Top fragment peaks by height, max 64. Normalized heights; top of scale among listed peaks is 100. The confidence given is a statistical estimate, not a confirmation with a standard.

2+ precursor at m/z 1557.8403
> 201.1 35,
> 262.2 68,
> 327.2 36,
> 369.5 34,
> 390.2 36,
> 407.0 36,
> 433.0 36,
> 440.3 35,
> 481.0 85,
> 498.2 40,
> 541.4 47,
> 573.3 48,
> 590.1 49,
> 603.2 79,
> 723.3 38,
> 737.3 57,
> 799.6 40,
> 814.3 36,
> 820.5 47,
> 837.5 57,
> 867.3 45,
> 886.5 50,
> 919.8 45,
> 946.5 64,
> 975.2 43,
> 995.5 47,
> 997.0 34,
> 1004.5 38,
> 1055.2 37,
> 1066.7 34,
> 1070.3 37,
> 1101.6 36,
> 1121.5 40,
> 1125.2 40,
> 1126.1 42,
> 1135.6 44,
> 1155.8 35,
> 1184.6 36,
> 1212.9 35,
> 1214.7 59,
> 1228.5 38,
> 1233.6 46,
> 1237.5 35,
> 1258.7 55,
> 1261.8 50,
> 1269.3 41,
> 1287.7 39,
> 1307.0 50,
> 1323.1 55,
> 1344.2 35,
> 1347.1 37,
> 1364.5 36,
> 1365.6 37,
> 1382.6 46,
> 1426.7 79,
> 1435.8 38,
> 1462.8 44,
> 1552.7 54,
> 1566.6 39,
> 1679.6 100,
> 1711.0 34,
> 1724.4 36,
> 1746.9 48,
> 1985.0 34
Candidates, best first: {"DLYAGTPVSLIVTSPNGSIVAIDQITVGADK": "weak"}
Precursor neutral mass: 3113.666 Da
Peak identities: 262.2 (y2) | 390.2 (y4) | 590.1 (y6) | 946.5 (y9) | 1985.0 (y20) | 603.2 (b6-H2O) | 886.5 (b9-H2O) | 201.1 (a2)

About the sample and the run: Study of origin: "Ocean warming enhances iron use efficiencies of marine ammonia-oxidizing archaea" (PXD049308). Material from Nitrosopumilus maritimus SCM1 was analysed. Experimental condition: strain: SCM1; material: whole cells; medium: trace metal clean medium with 1 mM ammonia. Protein digestion was performed with trypsin. Acquired on Orbitrap Fusion. Low-resolution MS/MS; allow 0.5 m/z on fragment masses.